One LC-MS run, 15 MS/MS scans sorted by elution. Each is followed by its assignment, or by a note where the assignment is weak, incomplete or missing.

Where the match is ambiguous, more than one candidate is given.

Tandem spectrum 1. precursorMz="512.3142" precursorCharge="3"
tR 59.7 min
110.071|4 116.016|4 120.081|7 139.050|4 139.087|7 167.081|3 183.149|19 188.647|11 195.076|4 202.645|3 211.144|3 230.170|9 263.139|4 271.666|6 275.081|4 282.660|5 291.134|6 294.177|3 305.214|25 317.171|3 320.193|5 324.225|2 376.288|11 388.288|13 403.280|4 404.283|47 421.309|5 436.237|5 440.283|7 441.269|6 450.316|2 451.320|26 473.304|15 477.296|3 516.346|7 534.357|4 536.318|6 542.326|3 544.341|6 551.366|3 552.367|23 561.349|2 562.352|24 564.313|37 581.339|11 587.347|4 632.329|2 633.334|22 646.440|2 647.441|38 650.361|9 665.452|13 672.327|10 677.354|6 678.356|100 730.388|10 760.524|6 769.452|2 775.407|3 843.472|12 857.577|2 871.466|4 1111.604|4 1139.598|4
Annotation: no assignments
Assignment: unassigned

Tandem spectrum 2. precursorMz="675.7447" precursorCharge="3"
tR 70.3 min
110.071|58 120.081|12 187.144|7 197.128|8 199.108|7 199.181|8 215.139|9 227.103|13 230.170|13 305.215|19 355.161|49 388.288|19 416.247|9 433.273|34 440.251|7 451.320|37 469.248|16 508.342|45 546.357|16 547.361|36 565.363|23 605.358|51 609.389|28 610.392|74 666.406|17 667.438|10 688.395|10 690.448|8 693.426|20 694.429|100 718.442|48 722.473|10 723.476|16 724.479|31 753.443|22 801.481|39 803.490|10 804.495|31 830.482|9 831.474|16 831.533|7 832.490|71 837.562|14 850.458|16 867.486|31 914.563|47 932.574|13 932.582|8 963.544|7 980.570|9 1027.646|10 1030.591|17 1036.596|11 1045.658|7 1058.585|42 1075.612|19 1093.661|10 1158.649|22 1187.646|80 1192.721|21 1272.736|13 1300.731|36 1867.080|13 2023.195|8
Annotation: 451.320 = y_1 +K(tmtpro), 565.363 = y_2 +N, 666.406 = y_3 +T, 753.443 = y_4 +S, 867.486 = y_5 +N, 980.570 = y_6 +L, 1093.661 = y_7 +L, 605.358 = b_3 +K(tmtpro)GD, 718.442 = b_4 +I, 831.533 = b_5 +L, 932.574 = b_6 +T, 1045.658 = b_7 +L, 850.458 = y_5-17, 963.544 = y_6-17, 914.563 = b_6-18, 1027.646 = b_7-18, 690.448 = a_4, 305.215 = tag ion
Assignment: K(tmtpro)GDILTLLNSTNK(tmtpro)
Conf.: fairly confident
Not ruled out: (tmtpro)-KGDILTLLNSTNK(tmtpro) - doubtful
PTMs: a TMTpro tag on K1 and a TMTpro tag on K13; Elemental formula: C77[13C]14H159N19[15N]4O27; Share of listed intensity explained: 25%

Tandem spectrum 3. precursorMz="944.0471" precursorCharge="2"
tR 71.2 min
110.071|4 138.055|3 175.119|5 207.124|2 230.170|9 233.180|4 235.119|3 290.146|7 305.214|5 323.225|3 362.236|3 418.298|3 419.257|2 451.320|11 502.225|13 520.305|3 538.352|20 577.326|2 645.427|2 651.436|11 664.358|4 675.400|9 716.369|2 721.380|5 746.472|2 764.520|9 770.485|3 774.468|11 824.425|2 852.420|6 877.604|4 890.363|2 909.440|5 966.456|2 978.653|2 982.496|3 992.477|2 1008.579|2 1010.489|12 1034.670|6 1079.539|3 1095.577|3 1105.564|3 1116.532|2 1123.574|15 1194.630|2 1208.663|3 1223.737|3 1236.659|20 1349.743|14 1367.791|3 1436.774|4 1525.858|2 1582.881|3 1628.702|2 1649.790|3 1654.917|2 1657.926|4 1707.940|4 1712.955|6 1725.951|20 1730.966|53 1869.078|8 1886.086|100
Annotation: 451.320 = y_1 +K(tmtpro), 538.352 = y_2 +S, 651.436 = y_3 +I, 764.520 = y_4 +L, 877.604 = y_5 +L, 978.653 = y_6 +T, 1223.737 = y_9 +GMG, 1367.791 = y_11 +GS, 1525.858 = y_13 +GT, 362.236 = b_1 +(tmtpro)-G, 419.257 = b_2 +G, 520.305 = b_3 +T, 577.326 = b_4 +G, 664.358 = b_5 +S, 721.380 = b_6 +G, 852.420 = b_7 +M, 909.440 = b_8 +G, 1010.489 = b_9 +T, 1123.574 = b_10 +L, 1236.659 = b_11 +L, 1349.743 = b_12 +I, 1436.774 = b_13 +S, 675.400 = y_11-18(2+), 992.477 = b_9-18, 1105.564 = b_10-18, 824.425 = a_7, 982.496 = a_9, 1095.577 = a_10, 1208.663 = a_11, 305.214 = tag ion
Assignment: (tmtpro)-GGTGSGMGTLLISK(tmtpro)
Conf.: confident
PTMs: a TMTpro tag on the N-terminus and a TMTpro tag on K14; Elemental formula: C69[13C]14H145N17[15N]4O25S; Share of listed intensity explained: 39%

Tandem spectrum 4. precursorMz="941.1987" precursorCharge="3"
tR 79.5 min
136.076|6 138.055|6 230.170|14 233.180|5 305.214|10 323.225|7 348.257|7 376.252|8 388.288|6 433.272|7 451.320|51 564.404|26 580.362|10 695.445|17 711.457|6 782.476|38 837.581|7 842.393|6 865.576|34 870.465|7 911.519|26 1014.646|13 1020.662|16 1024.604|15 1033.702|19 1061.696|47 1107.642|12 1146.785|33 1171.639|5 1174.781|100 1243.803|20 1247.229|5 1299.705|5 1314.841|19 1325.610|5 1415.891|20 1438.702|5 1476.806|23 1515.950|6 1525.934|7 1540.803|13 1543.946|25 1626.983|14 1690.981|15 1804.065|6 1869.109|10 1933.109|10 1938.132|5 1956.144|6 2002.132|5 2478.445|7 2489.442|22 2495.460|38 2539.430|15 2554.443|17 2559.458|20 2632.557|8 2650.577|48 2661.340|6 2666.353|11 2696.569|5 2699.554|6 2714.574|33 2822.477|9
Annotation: 451.320 = y_1 +K(tmtpro), 564.404 = y_2 +I, 695.445 = y_3 +M, 782.476 = y_4 +S, 911.519 = y_5 +E, 1024.604 = y_6 +L, 1171.639 = y_7 +M(ox), 1299.705 = y_8 +Q, 376.252 = b_1 +(tmtpro)-A, 433.272 = b_2 +G, 865.576 = b_3 +K(tmtpro), 1061.696 = b_5 +PV, 1174.781 = b_6 +I, 1107.642 = y_7-64, 348.257 = a_1, 837.581 = a_3, 1033.702 = a_5, 1146.785 = a_6, 305.214 = tag ion
Assignment: (tmtpro)-AGK(tmtpro)PVIC(cam)ANQM(ox)LESMIK(tmtpro) with an M+3 precursor
Conf.: leaning
Not ruled out: (tmtpro)-AGK(tmtpro)PVIC(cam)AN(deam)QM(ox)LESMIK(tmtpro) with an M+2 precursor - doubtful
From protein: Pyruvate kinase (A0ABK0LH17)

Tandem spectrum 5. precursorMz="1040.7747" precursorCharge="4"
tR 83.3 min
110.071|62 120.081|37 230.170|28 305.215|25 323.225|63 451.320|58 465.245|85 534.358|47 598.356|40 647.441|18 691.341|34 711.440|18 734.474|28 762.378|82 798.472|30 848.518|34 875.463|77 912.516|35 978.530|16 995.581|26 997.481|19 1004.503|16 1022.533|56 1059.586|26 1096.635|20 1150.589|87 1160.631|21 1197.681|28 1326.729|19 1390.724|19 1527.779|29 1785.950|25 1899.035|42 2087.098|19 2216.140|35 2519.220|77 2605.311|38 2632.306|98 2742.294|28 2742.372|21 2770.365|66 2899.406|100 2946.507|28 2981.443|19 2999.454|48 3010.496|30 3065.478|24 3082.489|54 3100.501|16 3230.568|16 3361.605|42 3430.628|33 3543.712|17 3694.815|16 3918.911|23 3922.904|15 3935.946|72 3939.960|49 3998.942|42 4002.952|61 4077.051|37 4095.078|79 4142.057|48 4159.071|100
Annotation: 451.320 = y_1 +K(tmtpro), 598.356 = y_2 +M(ox), 711.440 = y_3 +I, 798.472 = y_4 +S, 912.516 = y_5 +N, 1059.586 = y_6 +F, 1160.631 = y_7 +T, 1390.724 = y_9 +ET, 1527.779 = y_10 +H, 2981.443 = y_23, 2519.220 = b_19, 2632.306 = b_20 +I, 2999.454 = b_23 +HET, 3100.501 = b_24 +T, 3361.605 = b_26 +FN, 534.358 = y_2-64, 647.441 = y_3-64, 734.474 = y_4-64, 848.518 = y_5-64, 995.581 = y_6-64, 1096.635 = y_7-64, 1197.681 = y_8-64, 1326.729 = y_9-64, 2770.365 = y_22-64, 3082.489 = b_24-18, 3430.628 = b_27-18, 3543.712 = b_28-18, 4159.071 = prec, 110.071 = imm(H), 120.081 = imm(F), 305.215 = tag ion
Assignment: (tmtpro)-FRC(cam)PEALFQPSFLGMESC(cam)GIHETTFNSIM(ox)K(tmtpro) with an M+1 precursor
Conf.: fairly confident
PTMs: a TMTpro tag on the N-terminus, carbamidomethylation on C3, carbamidomethylation on C18, oxidation on M29 and a TMTpro tag on K30; Elemental formula: C172[13C]14H286N42[15N]4O53S4; Share of listed intensity explained: 46%

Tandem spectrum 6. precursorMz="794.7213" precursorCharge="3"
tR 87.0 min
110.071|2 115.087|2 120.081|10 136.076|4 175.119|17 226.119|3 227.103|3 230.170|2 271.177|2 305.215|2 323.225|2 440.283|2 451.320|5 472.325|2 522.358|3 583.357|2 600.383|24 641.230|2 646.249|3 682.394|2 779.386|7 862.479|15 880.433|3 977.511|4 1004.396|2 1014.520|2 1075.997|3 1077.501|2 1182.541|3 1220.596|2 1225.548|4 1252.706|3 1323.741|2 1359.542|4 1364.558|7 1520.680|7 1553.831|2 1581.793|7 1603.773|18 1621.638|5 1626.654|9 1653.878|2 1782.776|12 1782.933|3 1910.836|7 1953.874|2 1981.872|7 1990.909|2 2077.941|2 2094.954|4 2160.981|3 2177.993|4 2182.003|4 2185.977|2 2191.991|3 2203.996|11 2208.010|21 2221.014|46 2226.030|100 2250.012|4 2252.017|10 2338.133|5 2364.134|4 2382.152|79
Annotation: no assignments
Assignment: no peptide assigned

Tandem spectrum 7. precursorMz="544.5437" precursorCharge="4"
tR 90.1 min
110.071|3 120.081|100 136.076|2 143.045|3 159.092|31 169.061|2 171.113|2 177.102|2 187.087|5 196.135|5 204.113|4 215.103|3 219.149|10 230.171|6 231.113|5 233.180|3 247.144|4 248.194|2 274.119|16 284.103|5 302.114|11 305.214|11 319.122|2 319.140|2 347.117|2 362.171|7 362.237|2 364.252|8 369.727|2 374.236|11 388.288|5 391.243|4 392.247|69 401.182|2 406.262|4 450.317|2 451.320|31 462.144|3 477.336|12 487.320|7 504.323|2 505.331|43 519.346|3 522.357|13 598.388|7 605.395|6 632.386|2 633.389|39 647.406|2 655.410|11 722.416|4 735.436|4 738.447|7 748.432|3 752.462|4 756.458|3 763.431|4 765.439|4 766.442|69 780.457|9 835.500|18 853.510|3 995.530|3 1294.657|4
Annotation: no assignments
Assignment: not identified

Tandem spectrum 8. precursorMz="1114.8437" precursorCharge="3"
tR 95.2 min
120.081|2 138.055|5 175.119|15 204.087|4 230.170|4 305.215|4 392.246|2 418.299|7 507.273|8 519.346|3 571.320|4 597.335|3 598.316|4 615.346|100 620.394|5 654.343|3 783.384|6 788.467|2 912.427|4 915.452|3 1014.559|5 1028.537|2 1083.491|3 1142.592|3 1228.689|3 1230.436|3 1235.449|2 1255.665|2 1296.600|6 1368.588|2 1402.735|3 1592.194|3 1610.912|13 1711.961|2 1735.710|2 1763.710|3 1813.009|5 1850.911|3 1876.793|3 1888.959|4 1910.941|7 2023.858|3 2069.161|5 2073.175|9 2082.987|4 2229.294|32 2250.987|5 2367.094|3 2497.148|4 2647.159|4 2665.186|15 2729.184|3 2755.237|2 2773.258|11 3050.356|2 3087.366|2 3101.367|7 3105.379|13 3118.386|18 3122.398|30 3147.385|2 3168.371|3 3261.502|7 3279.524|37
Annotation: 175.119 = y_1 +R, 615.346 = y_5, 915.452 = y_8 +AND, 1028.537 = y_9 +L, 1255.665 = y_11 +LN, 1402.735 = y_12 +F, 1888.959 = y_16, 392.246 = b_1 +(tmtpro)-S, 507.273 = b_2 +D, 654.343 = b_3 +F, 783.384 = b_4 +E, 912.427 = b_5 +E, 1083.491 = b_7 +NG, 597.335 = y_5-18, 598.316 = y_5-17, 2367.094 = y_21-64, 1763.710 = b_13-64, 1876.793 = b_14-64, 2023.858 = b_15-64, 2250.987 = b_17-64, 120.081 = imm(F), 305.215 = tag ion
Assignment: (tmtpro)-SDFEENGSM(ox)DNVC(cam)LFLNLANDPTIER + a sodium ion in place of a proton (+21.982 Da) (site open)
Conf.: fairly confident
From protein: V-type proton ATPase subunit B, brain isoform (Atp6v1b2, P62815)

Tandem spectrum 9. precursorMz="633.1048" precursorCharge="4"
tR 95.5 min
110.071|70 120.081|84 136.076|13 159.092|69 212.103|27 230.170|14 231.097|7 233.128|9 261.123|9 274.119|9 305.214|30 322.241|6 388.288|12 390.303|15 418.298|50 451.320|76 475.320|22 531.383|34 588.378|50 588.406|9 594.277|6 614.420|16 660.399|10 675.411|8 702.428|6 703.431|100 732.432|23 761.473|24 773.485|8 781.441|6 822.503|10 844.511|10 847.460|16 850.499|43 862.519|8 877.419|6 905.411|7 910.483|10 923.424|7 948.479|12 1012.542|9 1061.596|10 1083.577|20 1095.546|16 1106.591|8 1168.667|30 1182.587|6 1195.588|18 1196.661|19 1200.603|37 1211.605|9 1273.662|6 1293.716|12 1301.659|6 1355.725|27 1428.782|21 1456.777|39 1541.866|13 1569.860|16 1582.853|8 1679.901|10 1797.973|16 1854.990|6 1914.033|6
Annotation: no assignments
Assignment: no reliable match

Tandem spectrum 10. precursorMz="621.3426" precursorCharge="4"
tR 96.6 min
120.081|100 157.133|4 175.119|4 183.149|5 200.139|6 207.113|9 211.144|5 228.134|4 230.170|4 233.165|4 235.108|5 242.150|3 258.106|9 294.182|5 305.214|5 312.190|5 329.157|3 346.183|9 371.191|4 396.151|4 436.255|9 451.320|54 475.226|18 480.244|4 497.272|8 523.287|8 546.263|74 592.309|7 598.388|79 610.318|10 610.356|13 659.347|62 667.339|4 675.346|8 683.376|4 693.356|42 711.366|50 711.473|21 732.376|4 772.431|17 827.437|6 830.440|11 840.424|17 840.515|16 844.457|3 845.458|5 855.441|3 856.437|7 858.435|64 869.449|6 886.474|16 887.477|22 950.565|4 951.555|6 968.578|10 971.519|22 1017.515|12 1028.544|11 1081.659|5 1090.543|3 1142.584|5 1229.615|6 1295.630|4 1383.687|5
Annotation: 451.320 = y_1 +K(tmtpro), 598.388 = y_2 +F, 711.473 = y_3 +L, 840.515 = y_4 +E, 968.578 = y_5 +Q, 1081.659 = y_6 +I, 436.255 = b_1 +(tmtpro)-M, 523.287 = b_2 +S, 610.318 = b_3 +S, 711.366 = b_4 +T, 858.435 = b_5 +F, 971.519 = b_6 +I, 1028.544 = b_7 +G, 1142.584 = b_8 +N, 1229.615 = b_9 +S, 950.565 = y_5-18, 951.555 = y_5-17, 592.309 = b_3-18, 693.356 = b_4-18, 840.424 = b_5-18, 1383.687 = b_11-18, 683.376 = a_4, 830.440 = a_5, 242.150 = internal IQ, 258.106 = internal QE, 371.191 = internal IQE, 120.081 = imm(F), 305.214 = tag ion
Assignment: (tmtpro)-MSSTFIGNSTAIQELFK(tmtpro)
Conf.: fairly confident
PTMs: a TMTpro tag on the N-terminus and a TMTpro tag on K17; Elemental formula: C99[13C]14H182N22[15N]4O33S; Share of listed intensity explained: 61%

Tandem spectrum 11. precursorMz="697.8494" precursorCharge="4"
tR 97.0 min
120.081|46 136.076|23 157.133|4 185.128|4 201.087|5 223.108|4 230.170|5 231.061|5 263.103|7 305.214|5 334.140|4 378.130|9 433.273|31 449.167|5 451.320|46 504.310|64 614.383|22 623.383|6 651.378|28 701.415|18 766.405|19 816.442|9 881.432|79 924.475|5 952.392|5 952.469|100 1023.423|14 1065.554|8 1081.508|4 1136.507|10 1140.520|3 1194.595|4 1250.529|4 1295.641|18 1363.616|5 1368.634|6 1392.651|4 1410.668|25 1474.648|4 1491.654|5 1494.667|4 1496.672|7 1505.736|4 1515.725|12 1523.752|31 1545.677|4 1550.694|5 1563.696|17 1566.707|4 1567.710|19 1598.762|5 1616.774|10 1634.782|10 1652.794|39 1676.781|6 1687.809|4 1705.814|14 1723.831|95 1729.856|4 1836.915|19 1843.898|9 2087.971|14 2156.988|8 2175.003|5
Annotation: 451.320 = y_1 +K(tmtpro), 614.383 = y_2 +Y, 701.415 = y_3 +S, 816.442 = y_4 +D, 1410.668 = y_9, 1523.752 = y_10 +L, 1652.794 = y_11 +E, 1723.831 = y_12 +A, 1836.915 = y_13 +I, 433.273 = b_1 +(tmtpro)-Q, 504.310 = b_2 +A, 651.378 = b_3 +F, 766.405 = b_4 +D, 881.432 = b_5 +D, 952.469 = b_6 +A, 1065.554 = b_7 +I, 1515.725 = b_11, 1616.774 = b_12 +T, 1729.856 = b_13 +L, 1843.898 = b_14 +N, 2087.971 = b_16 +ED, 2175.003 = b_17 +S, 1392.651 = y_9-18, 1505.736 = y_10-18, 1634.782 = y_11-18, 1705.814 = y_12-18, 1598.762 = b_12-18, 2156.988 = b_17-18, 623.383 = a_3, 924.475 = a_6, 157.133 = internal AI-28, 185.128 = internal AI, 201.087 = internal AE, 231.061 = internal DD, 263.103 = internal FD, 334.140 = internal AFD, 378.130 = internal FDD, 449.167 = internal AFDD, 120.081 = imm(F), 136.076 = imm(Y), 305.214 = tag ion
Assignment: (tmtpro)-QAFDDAIAELDTLNEDSYK(tmtpro) and a sodium ion in place of a proton (+21.982 Da), position not fixed by the fragments
Conf.: fairly confident
From protein: 14-3-3 protein eta (Ywhah, P68511)

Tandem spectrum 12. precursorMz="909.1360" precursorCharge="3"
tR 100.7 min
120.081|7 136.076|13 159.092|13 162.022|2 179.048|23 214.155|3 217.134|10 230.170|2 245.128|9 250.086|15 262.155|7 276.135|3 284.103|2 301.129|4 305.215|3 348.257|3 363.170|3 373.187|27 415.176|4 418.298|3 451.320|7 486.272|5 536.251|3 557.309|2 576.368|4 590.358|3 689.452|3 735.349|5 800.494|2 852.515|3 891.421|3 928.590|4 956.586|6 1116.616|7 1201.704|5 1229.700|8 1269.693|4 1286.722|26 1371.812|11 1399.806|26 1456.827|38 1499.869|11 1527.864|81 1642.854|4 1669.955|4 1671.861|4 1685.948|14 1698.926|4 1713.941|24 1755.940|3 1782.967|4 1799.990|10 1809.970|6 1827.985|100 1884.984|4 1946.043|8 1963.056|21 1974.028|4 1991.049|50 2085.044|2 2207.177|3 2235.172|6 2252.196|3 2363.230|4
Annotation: 179.048 = y_1 +C(cam), 250.086 = y_2 +A, 363.170 = y_3 +I, 735.349 = y_6 +PFQ, 590.358 = b_2 +(tmtpro)-RE, 800.494 = b_4 +PL, 956.586 = b_6 +GV, 1116.616 = b_7 +C(cam), 1229.700 = b_8 +L, 1286.722 = b_9 +G, 1399.806 = b_10 +I, 1456.827 = b_11 +G, 1527.864 = b_12 +A, 1713.941 = b_13 +W, 1827.985 = b_14 +N, 1991.049 = b_15 +Y, 2235.172 = b_17 +PF, 2363.230 = b_18 +Q, 1269.693 = b_9-17, 1809.970 = b_14-18, 1974.028 = b_15-17, 928.590 = a_6, 1201.704 = a_8, 1371.812 = a_10, 1499.869 = a_12, 1685.948 = a_13, 1799.990 = a_14, 1963.056 = a_15, 2207.177 = a_17, 217.134 = internal PF-28, 245.128 = internal PF, 276.135 = internal FQ, 301.129 = internal WN, 373.187 = internal PFQ, 486.272 = internal PFQI, 536.251 = internal YPFQ, 557.309 = internal PFQIA, 120.081 = imm(F), 136.076 = imm(Y), 159.092 = imm(W), 305.215 = tag ion
Assignment: (tmtpro)-REPLGVC(cam)LGIGAWNYPFQIAC(cam)
Conf.: confident
PTMs: a TMTpro tag on the N-terminus, carbamidomethylation on C7 and carbamidomethylation on C21; Elemental formula: C118[13C]7H190N30[15N]2O32S2; Share of listed intensity explained: 88%; From protein: 4-trimethylaminobutyraldehyde dehydrogenase (Aldh9a1, Q9JLJ3)

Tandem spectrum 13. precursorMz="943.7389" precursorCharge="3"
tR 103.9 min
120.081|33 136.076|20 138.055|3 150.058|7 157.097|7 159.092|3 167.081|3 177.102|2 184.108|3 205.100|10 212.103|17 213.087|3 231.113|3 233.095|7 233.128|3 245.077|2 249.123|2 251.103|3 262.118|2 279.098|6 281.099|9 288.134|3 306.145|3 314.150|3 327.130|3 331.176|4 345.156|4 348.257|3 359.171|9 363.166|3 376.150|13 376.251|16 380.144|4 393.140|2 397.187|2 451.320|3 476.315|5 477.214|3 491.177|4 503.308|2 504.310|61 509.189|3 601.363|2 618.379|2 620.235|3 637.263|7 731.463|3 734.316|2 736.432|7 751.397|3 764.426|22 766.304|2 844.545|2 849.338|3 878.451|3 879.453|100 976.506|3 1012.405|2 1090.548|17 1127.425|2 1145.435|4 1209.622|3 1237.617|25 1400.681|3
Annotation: 150.058 = y_1 +M, 281.099 = y_2 +M, 376.251 = b_1 +(tmtpro)-A, 504.310 = b_2 +Q, 601.363 = b_3 +P, 764.426 = b_4 +Y, 879.453 = b_5 +D, 976.506 = b_6 +P, 1090.548 = b_7 +N, 1237.617 = b_8 +F, 1400.681 = b_9 +Y, 348.257 = a_1, 476.315 = a_2, 736.432 = a_4, 1209.622 = a_8, 184.108 = internal PN-28, 205.100 = internal TM-28, 212.103 = internal PN, 213.087 = internal DP, 231.113 = internal FT-18, 233.095 = internal TM, 245.077 = internal DE, 249.123 = internal FT, 251.103 = internal YD-28, 262.118 = internal NF, 279.098 = internal YD, 288.134 = internal GFT-18, 306.145 = internal GFT, 327.130 = internal DPN, 359.171 = internal PNF, 363.166 = internal GGFT, 376.150 = internal PYD, 380.144 = internal TYD, 393.140 = internal DYGG, 509.189 = internal YDET, 637.263 = internal PNFYD, 734.316 = internal PYDPNF, 766.304 = internal PNFYDE, 120.081 = imm(F), 136.076 = imm(Y)
Assignment: (tmtpro)-AQPYDPNFYDETYDYGGFTMM
Conf.: confident
PTMs: a TMTpro tag on the N-terminus; Elemental formula: C123[13C]7H174N24[15N]2O41S2; Share of listed intensity explained: 86%

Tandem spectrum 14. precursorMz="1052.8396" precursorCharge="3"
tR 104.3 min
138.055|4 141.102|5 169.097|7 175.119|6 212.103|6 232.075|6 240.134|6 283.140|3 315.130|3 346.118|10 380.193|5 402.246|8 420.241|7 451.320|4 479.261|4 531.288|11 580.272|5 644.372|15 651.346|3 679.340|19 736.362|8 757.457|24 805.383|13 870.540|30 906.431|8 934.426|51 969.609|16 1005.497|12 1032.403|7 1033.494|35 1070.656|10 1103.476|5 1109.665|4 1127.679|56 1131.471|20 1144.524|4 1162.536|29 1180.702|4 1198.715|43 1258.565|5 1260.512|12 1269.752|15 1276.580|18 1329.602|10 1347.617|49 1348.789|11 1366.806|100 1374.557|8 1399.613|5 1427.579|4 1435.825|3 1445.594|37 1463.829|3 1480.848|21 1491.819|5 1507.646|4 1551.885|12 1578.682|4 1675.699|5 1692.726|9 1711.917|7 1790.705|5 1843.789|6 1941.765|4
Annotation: 175.119 = y_1 +R, 402.246 = y_3 +NL, 531.288 = y_4 +E, 644.372 = y_5 +L, 757.457 = y_6 +L, 870.540 = y_7 +I, 969.609 = y_8 +V, 1070.656 = y_9 +T, 1127.679 = y_10 +G, 1198.715 = y_11 +A, 1269.752 = y_12 +A, 1366.806 = y_13 +P, 1480.848 = y_14 +N, 1551.885 = y_15 +A, 1711.917 = y_16 +C(cam), 420.241 = b_1 +(tmtpro)-D, 580.272 = b_2 +C(cam), 679.340 = b_3 +V, 736.362 = b_4 +G, 1032.403 = b_6 +S(ph)E, 1131.471 = b_7 +V, 1260.512 = b_8 +E, 1374.557 = b_9 +N, 1445.594 = b_10 +A, 1790.705 = b_13 +C(cam)AN, 1109.665 = y_10-18, 1180.702 = y_11-18, 1348.789 = y_13-18, 1463.829 = y_14-17, 805.383 = b_5-98, 934.426 = b_6-98, 1033.494 = b_7-98, 1162.536 = b_8-98, 1276.580 = b_9-98, 1347.617 = b_10-98, 1427.579 = b_10-18, 1507.646 = b_11-98, 1578.682 = b_12-98, 1692.726 = b_13-98, 1941.765 = b_15-17, 651.346 = a_3, 1103.476 = a_7, 141.102 = internal PA-28, 169.097 = internal PA, 212.103 = internal NP, 232.075 = internal AC(cam), 240.134 = internal PAA, 283.140 = internal ANP, 315.130 = internal ENA, 346.118 = internal NAC(cam)
Assignment: (tmtpro)-DC(cam)VGS(ph)EVENAC(cam)ANPAAGTVILLENLR
Conf.: confident
PTMs: a TMTpro tag on the N-terminus, carbamidomethylation on C2, phosphorylation on S5 and carbamidomethylation on C11; Elemental formula: C122[13C]7H216N35[15N]2O48PS2; Share of listed intensity explained: 91%; From protein: Phosphoglycerate kinase 1 (Pgk1, P16617)

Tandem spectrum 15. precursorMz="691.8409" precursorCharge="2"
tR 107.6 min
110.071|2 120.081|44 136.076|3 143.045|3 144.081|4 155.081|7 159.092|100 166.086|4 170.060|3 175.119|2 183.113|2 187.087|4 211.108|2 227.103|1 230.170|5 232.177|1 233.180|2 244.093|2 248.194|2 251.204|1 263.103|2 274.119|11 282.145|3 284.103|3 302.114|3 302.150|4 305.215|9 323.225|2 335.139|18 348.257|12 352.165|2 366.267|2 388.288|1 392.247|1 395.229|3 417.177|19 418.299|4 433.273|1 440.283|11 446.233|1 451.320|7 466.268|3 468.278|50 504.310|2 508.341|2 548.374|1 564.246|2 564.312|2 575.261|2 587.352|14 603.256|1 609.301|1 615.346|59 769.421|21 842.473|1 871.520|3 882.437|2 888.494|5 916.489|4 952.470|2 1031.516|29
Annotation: 166.086 = y_1 +F, 352.165 = y_2 +W, 468.278 = b_1 +(tmtpro)-Y, 615.346 = b_2 +F, 769.421 = b_4 +PG, 916.489 = b_5 +F, 1031.516 = b_6 +D, 440.283 = a_1, 587.352 = a_2, 888.494 = a_5, 155.081 = internal PG, 263.103 = internal FD, 274.119 = internal DW-28, 302.114 = internal DW, 302.150 = internal FPG, 417.177 = internal PGFD, 603.256 = internal PGFDW, 120.081 = imm(F), 136.076 = imm(Y), 159.092 = imm(W), 305.215 = tag ion
Assignment: (tmtpro)-YFPGFDWF
Conf.: confident
PTMs: a TMTpro tag on the N-terminus; Elemental formula: C66[13C]7H88N10[15N]2O15; Share of listed intensity explained: 78%

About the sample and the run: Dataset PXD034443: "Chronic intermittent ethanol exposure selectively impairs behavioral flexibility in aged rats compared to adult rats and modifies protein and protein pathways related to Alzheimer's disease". Species sampled: Rattus norvegicus. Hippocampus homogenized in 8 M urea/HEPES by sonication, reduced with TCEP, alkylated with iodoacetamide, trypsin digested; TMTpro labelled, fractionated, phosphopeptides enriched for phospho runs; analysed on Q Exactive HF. Sample conditions: material: hippocampus; time: young adult (8 weeks old at start); tmt mix: ethanol gavage and water gavage rats; fraction: 15. Protein digestion was performed with trypsin. Run on Q Exactive HF.